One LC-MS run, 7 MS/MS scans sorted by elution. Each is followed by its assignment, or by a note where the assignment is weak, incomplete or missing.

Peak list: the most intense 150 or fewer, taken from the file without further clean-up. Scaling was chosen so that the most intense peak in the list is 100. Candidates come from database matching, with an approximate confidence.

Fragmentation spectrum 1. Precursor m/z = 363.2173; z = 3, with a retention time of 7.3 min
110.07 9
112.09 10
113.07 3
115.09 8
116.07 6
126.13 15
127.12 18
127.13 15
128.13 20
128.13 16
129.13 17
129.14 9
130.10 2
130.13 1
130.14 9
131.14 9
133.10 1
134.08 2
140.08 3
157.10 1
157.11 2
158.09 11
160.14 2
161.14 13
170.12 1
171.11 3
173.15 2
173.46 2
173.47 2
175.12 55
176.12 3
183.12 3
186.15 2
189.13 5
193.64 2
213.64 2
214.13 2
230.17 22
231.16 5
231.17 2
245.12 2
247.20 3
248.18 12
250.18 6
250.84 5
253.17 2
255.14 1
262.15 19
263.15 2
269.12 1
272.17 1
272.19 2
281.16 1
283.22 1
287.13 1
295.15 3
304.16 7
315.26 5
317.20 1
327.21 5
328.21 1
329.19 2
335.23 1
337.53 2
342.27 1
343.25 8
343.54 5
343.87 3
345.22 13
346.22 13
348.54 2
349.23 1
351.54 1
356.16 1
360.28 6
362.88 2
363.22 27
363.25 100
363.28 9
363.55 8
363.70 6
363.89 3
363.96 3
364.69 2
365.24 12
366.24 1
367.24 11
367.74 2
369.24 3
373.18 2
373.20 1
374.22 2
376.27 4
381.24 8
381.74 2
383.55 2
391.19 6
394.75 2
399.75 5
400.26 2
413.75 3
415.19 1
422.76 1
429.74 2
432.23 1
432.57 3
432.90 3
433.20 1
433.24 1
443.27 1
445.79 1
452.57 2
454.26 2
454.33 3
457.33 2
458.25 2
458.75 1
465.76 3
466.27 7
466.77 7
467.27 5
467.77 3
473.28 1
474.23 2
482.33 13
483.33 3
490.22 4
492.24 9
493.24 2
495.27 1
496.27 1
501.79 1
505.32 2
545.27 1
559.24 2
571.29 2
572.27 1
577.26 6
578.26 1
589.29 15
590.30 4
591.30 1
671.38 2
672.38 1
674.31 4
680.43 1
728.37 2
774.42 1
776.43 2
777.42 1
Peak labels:
175.12 y1 +R
262.15 y2 +S
391.19 y3 +E
492.24 y4 +T
589.29 y5 +P
295.15 y5++
373.20 y6++ +R
343.25 b1 +(+229.16)-L
250.18 b2++ +R
349.23 b4++ +PT
413.75 b5++ +E
157.11 y1-H2O
158.09 y1-NH3
245.12 y2-NH3
373.18 y3-H2O
474.23 y4-H2O
571.29 y5-H2O
572.27 y5-NH3
728.37 y6-NH3
482.33 b2-NH3
680.43 b4-NH3
315.26 a1
363.22 precursor+++
112.09 R-NH3 immonium
230.17 whole tag
126.13 reporter ion
127.12 reporter ion
127.13 reporter ion
128.13 reporter ion
128.13 reporter ion
129.13 reporter ion
129.14 reporter ion
130.13 reporter ion
130.14 reporter ion
131.14 reporter ion
176.12 y1 13C
231.17 whole tag 13C
263.15 y2 13C
363.55 precursor+++ 13C
363.89 precursor+++ 13C2
483.33 b2-NH3 13C
493.24 y4 13C
590.30 y5 13C
591.30 y5 13C2
Top hit: (+229.16)-LRPTESR
Confidence: 0.95
Chemical formula: C43[13C]4H83N14[15N]O14 | Theoretical neutral mass: 1086.6348 Da | Precursor error: -4.4 ppm | Taxon: Chaetomium thermophilum

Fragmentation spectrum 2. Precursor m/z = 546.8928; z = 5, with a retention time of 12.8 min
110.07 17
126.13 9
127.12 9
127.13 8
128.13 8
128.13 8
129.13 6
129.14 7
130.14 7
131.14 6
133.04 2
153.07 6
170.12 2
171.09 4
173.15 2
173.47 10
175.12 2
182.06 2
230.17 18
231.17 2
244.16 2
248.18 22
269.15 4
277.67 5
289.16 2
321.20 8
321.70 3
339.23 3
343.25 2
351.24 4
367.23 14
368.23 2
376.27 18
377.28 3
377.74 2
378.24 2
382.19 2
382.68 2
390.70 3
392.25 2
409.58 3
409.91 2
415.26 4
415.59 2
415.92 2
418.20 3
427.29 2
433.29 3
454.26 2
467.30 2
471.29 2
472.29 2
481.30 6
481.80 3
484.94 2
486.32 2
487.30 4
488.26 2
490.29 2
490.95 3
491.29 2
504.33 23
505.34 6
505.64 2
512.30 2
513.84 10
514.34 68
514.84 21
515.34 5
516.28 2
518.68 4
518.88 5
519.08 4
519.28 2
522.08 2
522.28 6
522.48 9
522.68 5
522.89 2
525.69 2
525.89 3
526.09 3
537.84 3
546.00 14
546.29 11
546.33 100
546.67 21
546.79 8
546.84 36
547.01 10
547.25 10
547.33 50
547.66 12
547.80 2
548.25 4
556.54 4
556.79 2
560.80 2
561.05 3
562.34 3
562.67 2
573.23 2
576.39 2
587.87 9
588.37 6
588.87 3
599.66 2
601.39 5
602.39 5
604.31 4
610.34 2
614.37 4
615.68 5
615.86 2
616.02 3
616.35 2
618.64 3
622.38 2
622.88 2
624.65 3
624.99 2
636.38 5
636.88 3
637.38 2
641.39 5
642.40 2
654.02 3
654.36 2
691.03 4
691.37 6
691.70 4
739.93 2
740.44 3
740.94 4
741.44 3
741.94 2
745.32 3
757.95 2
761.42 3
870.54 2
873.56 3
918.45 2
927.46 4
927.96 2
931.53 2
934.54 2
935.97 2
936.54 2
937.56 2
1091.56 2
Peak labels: -
Top hit: none found

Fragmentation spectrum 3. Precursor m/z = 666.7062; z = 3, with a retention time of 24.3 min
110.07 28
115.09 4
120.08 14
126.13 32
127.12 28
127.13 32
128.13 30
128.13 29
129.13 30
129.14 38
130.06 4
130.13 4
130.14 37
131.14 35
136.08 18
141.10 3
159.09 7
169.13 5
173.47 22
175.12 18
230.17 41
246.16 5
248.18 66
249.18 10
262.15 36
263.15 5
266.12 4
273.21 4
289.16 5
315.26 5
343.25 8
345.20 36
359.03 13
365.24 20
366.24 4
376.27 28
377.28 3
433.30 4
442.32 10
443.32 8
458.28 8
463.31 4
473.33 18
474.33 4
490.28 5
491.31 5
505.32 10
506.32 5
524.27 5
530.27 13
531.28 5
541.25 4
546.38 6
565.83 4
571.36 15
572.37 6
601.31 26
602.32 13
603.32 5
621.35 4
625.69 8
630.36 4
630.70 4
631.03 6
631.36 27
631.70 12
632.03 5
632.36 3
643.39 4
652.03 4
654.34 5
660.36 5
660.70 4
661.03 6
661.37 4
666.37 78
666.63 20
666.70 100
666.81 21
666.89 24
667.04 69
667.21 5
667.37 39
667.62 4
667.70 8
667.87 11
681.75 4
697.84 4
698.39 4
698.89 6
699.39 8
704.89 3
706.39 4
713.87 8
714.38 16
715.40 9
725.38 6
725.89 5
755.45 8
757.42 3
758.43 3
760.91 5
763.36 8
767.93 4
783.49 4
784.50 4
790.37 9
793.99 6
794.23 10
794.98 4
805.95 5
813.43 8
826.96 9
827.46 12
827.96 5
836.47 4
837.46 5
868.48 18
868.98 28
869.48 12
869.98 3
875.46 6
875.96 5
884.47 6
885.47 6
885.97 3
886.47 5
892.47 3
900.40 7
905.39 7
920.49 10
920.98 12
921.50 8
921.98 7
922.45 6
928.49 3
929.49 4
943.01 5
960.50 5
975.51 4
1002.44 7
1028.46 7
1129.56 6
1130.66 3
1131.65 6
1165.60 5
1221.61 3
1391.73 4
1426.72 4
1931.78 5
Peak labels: -
Top hit: no peptide assigned

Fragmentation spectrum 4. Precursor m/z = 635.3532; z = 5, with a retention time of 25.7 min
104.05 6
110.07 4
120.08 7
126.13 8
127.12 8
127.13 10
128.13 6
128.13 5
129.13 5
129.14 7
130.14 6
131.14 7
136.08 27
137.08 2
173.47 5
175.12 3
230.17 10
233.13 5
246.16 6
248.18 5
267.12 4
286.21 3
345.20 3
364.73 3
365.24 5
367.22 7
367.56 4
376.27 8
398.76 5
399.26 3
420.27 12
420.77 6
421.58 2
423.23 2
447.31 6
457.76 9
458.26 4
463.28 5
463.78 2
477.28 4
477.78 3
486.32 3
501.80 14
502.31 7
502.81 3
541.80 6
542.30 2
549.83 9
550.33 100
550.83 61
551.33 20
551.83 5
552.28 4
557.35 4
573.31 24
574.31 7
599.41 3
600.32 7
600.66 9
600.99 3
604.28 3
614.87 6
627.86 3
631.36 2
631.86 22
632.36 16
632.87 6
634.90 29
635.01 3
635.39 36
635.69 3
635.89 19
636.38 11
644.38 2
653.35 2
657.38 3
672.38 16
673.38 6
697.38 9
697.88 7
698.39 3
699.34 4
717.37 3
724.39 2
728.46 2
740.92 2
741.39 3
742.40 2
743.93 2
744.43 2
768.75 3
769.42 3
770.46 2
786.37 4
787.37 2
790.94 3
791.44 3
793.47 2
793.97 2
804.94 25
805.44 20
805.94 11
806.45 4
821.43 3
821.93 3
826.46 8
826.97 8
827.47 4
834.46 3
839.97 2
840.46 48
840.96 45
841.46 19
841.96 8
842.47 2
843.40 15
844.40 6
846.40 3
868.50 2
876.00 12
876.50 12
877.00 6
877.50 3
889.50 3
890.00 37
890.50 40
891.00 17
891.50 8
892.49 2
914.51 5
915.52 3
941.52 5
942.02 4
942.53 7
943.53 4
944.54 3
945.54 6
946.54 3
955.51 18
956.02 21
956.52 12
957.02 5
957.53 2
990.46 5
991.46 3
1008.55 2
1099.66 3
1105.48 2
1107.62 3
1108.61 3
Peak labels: -
Top hit: no peptide assigned

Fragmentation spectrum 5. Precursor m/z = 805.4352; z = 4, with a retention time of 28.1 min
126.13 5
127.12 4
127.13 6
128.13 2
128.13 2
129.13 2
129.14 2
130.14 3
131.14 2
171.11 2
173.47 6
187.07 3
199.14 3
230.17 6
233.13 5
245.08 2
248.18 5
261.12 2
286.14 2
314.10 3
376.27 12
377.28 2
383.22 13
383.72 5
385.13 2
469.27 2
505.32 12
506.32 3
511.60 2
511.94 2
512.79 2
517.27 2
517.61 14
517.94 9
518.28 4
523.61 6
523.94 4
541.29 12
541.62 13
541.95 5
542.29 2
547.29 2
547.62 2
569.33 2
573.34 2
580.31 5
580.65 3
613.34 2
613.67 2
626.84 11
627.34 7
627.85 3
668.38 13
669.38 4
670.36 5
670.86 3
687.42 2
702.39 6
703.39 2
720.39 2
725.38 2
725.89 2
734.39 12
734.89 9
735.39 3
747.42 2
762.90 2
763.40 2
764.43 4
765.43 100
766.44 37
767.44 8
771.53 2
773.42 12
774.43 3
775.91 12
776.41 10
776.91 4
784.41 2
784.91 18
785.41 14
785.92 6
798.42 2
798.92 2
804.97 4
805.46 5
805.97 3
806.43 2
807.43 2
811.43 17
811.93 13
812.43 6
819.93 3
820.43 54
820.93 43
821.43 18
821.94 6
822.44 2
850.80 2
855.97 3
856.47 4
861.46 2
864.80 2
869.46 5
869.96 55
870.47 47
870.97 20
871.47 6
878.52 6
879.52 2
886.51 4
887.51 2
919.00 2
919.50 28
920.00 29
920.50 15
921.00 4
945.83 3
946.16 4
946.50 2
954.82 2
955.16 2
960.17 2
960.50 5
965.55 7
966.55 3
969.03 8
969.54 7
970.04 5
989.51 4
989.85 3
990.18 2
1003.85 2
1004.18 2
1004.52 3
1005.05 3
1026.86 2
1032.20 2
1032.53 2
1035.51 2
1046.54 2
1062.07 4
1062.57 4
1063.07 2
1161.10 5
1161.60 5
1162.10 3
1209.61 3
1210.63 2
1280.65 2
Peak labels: -
Top hit: not identified

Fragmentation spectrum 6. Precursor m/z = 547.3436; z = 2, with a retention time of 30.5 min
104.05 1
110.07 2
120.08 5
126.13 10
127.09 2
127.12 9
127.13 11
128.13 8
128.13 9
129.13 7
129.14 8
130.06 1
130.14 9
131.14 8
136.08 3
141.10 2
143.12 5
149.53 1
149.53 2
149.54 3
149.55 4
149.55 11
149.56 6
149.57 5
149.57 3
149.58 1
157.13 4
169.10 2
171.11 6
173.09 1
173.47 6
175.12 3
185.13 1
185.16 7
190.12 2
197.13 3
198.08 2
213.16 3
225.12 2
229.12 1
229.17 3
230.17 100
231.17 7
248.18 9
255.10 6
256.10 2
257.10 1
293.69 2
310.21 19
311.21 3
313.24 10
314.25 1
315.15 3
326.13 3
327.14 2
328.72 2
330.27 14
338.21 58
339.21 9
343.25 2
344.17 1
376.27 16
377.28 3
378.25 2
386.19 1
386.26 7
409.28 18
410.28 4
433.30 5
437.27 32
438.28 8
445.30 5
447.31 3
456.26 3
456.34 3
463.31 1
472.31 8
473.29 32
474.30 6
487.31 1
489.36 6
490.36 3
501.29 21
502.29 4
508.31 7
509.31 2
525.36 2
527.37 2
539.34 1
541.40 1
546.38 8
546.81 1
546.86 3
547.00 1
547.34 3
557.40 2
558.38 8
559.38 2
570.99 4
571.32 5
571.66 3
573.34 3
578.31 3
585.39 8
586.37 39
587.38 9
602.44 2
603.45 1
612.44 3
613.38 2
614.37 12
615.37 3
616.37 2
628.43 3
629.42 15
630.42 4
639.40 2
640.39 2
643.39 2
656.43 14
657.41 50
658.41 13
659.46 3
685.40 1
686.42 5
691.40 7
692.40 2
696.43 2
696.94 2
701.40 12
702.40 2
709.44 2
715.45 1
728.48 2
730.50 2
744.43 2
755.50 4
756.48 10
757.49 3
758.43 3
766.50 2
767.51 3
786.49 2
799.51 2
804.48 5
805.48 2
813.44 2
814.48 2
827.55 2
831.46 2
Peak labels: -
Top hit: none found

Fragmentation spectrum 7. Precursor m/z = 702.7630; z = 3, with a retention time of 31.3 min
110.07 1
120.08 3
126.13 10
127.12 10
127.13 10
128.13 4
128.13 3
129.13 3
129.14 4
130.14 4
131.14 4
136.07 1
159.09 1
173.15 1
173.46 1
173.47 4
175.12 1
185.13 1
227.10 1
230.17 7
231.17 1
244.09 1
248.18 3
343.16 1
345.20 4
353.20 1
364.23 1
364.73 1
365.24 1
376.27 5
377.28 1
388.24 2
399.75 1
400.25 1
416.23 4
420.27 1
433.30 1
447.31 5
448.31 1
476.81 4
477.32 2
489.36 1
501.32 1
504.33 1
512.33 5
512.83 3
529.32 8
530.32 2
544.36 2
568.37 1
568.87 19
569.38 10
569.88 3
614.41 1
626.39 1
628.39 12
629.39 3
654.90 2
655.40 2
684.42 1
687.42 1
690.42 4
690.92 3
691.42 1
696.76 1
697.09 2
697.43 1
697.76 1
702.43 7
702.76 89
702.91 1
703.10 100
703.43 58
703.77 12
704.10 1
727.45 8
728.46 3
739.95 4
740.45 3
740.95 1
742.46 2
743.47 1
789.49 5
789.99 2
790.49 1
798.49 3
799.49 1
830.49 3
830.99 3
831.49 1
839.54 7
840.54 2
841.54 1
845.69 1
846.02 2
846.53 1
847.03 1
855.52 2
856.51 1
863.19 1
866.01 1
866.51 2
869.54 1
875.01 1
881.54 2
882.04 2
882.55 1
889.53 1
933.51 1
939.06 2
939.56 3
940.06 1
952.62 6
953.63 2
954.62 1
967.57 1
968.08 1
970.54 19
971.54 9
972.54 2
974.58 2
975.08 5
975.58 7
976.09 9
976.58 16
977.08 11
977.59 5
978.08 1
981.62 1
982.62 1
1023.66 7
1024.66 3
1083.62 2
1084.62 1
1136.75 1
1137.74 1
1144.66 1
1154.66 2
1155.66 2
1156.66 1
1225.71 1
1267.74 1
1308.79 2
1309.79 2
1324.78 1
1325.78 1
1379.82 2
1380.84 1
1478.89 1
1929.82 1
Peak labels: -
Top hit: unassigned

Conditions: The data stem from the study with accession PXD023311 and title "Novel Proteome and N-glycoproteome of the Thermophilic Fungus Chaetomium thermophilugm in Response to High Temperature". Origin (species): Thermochaetoides thermophila. The sample: strain: CGMCC 3.17990; material: mycelium; medium: CCM medium; time: 3 days growth; temperature: 30, 50 and 55 °C mixed in one TMT set; fraction: 16. The proteins were cleaved with trypsin. Acquired on Q Exactive Plus with HCD.